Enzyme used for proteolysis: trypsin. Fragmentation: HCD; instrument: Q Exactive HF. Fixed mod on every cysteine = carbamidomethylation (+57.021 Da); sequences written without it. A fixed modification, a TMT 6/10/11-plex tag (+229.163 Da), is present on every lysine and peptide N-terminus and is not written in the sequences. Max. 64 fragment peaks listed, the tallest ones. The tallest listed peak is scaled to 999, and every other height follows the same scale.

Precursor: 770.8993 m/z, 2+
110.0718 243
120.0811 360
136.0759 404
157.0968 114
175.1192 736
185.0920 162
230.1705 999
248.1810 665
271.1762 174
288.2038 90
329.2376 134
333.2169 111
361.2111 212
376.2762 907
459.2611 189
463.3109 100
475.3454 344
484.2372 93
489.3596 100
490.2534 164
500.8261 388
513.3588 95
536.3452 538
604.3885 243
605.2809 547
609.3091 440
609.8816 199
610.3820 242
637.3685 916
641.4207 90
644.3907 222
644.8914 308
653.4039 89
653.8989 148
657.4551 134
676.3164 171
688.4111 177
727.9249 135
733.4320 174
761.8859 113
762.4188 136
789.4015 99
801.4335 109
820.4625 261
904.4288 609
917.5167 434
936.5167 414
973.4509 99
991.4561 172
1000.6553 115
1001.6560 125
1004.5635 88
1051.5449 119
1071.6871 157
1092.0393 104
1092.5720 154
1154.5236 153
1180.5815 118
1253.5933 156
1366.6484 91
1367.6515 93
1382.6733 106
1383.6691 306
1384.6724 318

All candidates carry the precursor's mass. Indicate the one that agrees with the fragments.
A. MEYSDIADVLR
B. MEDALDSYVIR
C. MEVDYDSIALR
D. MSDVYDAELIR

Answer: B
How many b and y ions does each candidate match? 9 for A, 15 for B, 7 for C and 5 for D.

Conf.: very high
Assignments: 175.1192 y1; 288.2038 y2; 637.3685 y5; 936.5167 y8; 1051.5449 y9; 1180.5815 y10; 361.2111 b1; 490.2534 b2; 605.2809 b3; 676.3164 b4; 789.4015 b5; 904.4288 b6; 991.4561 b7; 1154.5236 b8; 1253.5933 b9; 271.1762 y2-NH3; 973.4509 b7-H2O; 333.2169 a1; 761.8859 precursor-H2O++; 136.0759 immonium Y; 230.1705 cleaved tag